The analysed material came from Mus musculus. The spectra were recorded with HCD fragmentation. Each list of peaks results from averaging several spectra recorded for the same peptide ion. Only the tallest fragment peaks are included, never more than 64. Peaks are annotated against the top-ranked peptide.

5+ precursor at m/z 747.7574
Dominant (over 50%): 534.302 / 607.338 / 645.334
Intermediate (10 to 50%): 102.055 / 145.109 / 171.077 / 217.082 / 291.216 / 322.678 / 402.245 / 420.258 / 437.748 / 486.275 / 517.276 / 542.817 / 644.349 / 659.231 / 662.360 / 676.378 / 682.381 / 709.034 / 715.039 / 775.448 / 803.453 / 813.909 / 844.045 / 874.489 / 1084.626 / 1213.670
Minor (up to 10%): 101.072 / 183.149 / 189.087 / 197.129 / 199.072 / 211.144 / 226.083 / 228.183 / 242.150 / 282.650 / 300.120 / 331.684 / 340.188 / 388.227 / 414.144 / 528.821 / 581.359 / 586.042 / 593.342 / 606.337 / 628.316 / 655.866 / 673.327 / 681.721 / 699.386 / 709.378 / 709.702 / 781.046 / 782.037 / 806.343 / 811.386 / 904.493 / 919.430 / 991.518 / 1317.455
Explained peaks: b8++ at 607.338, y3+ at 534.302, y4-NH3+ at 645.334, y1+ at 291.216, y4+ at 662.360, b8+ at 1213.670, b5+ at 874.489, y2+ at 420.258, b7++ at 542.817, b21+++ at 844.045, b5++ at 437.748, y5+ at 775.448, b6++ at 486.275, y2-H2O+ at 402.245, imm E at 102.055, y4-H2O+ at 644.349, y4-H2O++ at 322.678, b4+ at 803.453, b7+ at 1084.626, tag ion at 145.109, y3-NH3+ at 517.276, internal SE at 217.082, internal TS-H2O at 171.077, b12-H3PO4++ at 813.909, internal PLE at 340.188, y7+ at 991.518, internal SE-H2O at 199.072, internal IQ at 242.150, internal TS at 189.087, b9++ at 655.866, b10++ at 699.386, y5++ at 388.227, imm Q at 101.072, internal PL-CO at 183.149, y6+ at 904.493, y4++ at 331.684, internal PL at 211.144
Match: [iTRAQ4plex]-QK[iTRAQ4plex]EEAPLEPSC[Carbamidomethyl]S[Phospho]PGADHAAGEITSEIQNEK[iTRAQ4plex]
Chance of being right: 0.90
Next best: [iTRAQ4plex]-QK[iTRAQ4plex]EEAPLEPS[Phospho]C[Carbamidomethyl]SPGADHAAGEITSEIQNEK[iTRAQ4plex] (confidence 0.05)
Same sequence; the site is what is uncertain.
PTMs: an iTRAQ 4-plex tag on the N-terminus, an iTRAQ 4-plex tag on K2, carbamidomethylation on C11, phosphorylation on S12 and an iTRAQ 4-plex tag on K30
Monoisotopic mass: 3733.7508 Da
Share of listed intensity explained: 78%
Bonds covered: 15 of 29
Taxon: Mus musculus